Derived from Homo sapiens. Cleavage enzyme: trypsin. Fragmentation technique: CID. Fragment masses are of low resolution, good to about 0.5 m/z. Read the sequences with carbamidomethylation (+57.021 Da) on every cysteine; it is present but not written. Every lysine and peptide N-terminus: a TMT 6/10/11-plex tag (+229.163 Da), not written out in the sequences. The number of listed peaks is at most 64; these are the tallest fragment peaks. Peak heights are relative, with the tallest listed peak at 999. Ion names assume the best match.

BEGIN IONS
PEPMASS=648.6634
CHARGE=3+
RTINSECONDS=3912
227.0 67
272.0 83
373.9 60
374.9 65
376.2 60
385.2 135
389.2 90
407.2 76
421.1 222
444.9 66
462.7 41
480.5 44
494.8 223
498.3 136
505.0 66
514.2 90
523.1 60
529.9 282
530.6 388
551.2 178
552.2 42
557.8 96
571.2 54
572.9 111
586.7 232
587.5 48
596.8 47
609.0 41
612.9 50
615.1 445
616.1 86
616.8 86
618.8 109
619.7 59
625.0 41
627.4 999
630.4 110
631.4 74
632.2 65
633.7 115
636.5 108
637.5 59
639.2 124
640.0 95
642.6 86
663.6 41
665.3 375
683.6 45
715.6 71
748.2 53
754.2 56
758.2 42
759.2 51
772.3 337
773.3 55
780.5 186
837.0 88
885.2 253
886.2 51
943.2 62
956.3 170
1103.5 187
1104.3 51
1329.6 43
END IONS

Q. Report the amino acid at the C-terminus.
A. The residue is arginine (R).

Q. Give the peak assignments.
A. 272.0 (y2), 385.2 (y3), 514.2 (y4), 772.3 (y6), 956.3 (y8), 1103.5 (y9), 616.8 (y10 2+), 1329.6 (y11), 665.3 (y11 2+), 615.1 (b3), 421.1 (b5 2+), 494.8 (b6 2+), 530.6 (b7 2+), 586.7 (b8 2+), 780.5 (b11 2+), 837.0 (b12 2+), 754.2 (y6-H2O), 885.2 (y7 or b13 2+), 616.1 (b3 M+1), 773.3 (y6 M+1), 1104.3 (y9 M+1)

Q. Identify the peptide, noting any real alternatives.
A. M[Oxidation]THPEFAIEEELPR 98%

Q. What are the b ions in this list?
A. b3, b5, b6, b7, b8, b11 and b12.